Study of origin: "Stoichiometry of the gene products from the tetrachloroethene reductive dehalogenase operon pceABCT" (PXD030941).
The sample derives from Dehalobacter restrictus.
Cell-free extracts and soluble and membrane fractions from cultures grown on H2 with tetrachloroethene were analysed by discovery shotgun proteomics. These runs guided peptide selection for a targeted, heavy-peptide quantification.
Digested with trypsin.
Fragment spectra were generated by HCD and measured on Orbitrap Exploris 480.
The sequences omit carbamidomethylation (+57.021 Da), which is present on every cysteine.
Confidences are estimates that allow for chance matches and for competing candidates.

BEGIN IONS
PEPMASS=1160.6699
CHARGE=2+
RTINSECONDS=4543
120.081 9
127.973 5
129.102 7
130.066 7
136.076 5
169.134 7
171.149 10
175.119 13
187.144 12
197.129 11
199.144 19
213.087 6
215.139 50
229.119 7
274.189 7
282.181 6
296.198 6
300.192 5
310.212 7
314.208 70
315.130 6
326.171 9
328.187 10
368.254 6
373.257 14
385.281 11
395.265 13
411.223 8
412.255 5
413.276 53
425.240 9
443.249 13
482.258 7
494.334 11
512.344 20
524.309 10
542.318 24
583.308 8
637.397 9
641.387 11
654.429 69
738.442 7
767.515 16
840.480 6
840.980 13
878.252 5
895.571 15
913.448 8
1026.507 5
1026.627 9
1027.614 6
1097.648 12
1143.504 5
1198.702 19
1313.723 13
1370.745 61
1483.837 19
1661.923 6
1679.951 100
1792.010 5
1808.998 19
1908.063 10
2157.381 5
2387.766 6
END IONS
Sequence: TLVVVEPVIGDTAMQIPAIVVR [99%]
Chemical formula: C105H182N26O30S | Calculated monoisotopic mass: 2319.3236 Da | Mass error: +0.7 ppm | Share of listed intensity explained: 80% | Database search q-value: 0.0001 | Organism: Dehalobacter restrictus | Observed mass: 2319.325 Da | Residues the ladder does not order: T1-L2, A13-M14, P17-I19
Ions assigned: 175.12 y1 +R | 274.19 y2 +V | 373.26 y3 +V | 654.43 y6 +PAI | 767.52 y7 +I | 895.57 y8 +Q | 1097.65 y10 +AM | 1198.70 y11 +T | 1313.72 y12 +D | 1370.75 y13 +G | 1483.84 y14 +I | 1679.95 y16 +PV | 840.48 y16++ | 1809.00 y17 +E | 1908.06 y18 +V | 215.14 b2 +TL | 314.21 b3 +V | 413.28 b4 +V | 512.34 b5 +V | 641.39 b6 +E | 738.44 b7 +P | 637.40 y6-NH3 | 197.13 b2-H2O | 296.20 b3-H2O | 395.27 b4-H2O | 494.33 b5-H2O | 187.14 a2 | 385.28 a4 | 171.15 internal VV-CO | 199.14 internal VV | 229.12 internal VE | 282.18 internal IPA | 310.21 internal PVI | 326.17 internal VEP | 328.19 internal VVE | 425.24 internal VVEP | 482.26 internal PVIGD | 583.31 internal PVIGDT